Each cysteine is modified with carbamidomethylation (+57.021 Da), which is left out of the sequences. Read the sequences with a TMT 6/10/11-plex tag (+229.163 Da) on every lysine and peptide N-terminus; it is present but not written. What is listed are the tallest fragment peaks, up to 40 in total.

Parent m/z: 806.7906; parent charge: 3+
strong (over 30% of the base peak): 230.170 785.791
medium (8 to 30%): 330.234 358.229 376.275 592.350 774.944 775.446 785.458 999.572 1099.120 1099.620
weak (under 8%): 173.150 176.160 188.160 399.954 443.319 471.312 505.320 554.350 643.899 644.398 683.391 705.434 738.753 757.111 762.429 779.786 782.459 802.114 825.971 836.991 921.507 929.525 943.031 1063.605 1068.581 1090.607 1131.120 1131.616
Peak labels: 376.28: y1 +K; 505.32: y2 +E; 592.35: y3 +S; 705.43: y4 +I; 921.51: y6 +DT; 1068.58: y7 +F; 358.23: b1 +Q; 471.31: b2 +L; 554.35: b3-CH4SO; 683.39: b4-CH4SO; 782.46: b5-CH4SO; 929.53: b6-CH4SO; 330.23: a1; 443.32: a2; 785.46: prec-CH4SO 3+; 230.17: intact tag
Ranking:
  QLM[Oxidation]EVFKFDTISEK	secure, 99%
Molecular formula: C102[13C]12H183N20[15N]3O31S
Calculated monoisotopic mass: 2417.3485 Da
Bonds covered: 8 of 13
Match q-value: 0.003
Neutral mass: 2417.350 Da
Order taken from the database: M3-K7, D9-T10

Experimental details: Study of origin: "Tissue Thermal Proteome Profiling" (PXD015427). Sample organism: Rattus norvegicus. Enzymatic digestion was performed using trypsin. Instrument: Q Exactive; fragmentation: HCD.